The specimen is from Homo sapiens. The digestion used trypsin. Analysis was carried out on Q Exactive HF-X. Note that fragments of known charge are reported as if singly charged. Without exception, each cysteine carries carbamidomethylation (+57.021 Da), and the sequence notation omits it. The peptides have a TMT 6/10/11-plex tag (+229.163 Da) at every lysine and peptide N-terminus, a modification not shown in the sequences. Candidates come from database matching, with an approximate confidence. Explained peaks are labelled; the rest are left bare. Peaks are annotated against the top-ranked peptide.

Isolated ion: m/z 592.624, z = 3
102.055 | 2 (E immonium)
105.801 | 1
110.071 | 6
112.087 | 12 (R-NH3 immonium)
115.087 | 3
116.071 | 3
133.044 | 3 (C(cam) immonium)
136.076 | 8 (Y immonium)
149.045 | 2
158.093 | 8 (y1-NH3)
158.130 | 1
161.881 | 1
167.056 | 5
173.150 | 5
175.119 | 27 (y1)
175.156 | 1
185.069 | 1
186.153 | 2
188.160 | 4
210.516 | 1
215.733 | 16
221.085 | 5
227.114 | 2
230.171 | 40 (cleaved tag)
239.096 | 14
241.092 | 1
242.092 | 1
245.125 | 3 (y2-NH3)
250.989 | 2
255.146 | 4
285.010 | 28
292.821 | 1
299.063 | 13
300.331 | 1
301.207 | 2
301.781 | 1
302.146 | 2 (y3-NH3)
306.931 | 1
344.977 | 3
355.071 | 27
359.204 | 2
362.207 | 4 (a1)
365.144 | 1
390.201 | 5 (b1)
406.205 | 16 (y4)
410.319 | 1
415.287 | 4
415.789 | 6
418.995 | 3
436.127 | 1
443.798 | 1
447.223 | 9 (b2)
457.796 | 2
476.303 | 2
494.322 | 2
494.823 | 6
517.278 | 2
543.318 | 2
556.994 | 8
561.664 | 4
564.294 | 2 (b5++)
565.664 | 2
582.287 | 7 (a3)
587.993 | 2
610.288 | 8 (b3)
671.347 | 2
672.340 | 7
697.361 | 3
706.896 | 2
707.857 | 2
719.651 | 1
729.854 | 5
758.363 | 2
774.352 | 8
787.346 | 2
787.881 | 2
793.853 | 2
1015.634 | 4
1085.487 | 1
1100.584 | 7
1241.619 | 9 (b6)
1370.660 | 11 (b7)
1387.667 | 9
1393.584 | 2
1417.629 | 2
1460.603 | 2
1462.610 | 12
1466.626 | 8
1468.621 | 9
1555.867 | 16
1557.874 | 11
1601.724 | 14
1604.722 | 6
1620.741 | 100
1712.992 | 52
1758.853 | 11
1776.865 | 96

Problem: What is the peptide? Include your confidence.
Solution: CGYCKNESGSR 99%

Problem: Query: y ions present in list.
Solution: y1 and y4.

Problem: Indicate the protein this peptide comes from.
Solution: Arginyl-tRNA--protein transferase 1 (ATE1, O95260), residues 23 to 33.

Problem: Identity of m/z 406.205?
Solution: The peak at m/z 406.205 is y4: the last 4 residues (SGSR), charge 1+.

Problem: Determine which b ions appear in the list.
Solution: b1, b2, b3, b5, b6 and b7.